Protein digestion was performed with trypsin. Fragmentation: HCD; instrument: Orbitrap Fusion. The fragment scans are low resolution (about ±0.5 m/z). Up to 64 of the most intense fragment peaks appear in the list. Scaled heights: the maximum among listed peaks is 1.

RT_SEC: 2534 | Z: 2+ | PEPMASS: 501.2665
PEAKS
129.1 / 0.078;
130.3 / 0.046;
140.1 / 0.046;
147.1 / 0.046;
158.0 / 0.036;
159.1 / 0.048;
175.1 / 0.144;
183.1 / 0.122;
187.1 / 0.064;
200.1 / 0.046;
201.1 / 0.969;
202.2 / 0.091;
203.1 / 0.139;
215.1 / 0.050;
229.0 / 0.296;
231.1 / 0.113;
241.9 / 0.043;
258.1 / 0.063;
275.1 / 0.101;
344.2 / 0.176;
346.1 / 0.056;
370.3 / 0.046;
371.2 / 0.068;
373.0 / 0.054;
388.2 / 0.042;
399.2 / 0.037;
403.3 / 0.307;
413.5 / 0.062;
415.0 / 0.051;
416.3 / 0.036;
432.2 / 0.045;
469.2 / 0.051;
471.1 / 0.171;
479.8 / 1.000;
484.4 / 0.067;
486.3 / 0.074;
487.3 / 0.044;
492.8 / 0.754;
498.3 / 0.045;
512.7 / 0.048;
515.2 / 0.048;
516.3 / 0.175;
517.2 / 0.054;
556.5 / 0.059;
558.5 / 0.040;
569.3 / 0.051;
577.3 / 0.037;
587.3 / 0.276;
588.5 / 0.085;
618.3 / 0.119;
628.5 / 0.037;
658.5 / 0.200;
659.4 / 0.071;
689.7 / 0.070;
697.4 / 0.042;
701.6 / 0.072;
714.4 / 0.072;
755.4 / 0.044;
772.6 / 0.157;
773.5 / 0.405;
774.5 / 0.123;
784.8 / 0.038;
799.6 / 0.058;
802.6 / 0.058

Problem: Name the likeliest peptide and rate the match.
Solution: DLDAAIGAGAK
Confidence: high
Other contenders: none close

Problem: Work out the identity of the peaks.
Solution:
mz,ion
129.1,y1-18
147.1,y1
201.1,a2
229.0,b2
275.1,y3
344.2,b3
346.1,y4
403.3,y5
486.3,b5
516.3,y6
517.2,y6 isotope
587.3,y7
588.5,y7 isotope
658.5,y8
659.4,y8 isotope
755.4,y9-18
773.5,y9
774.5,y9 isotope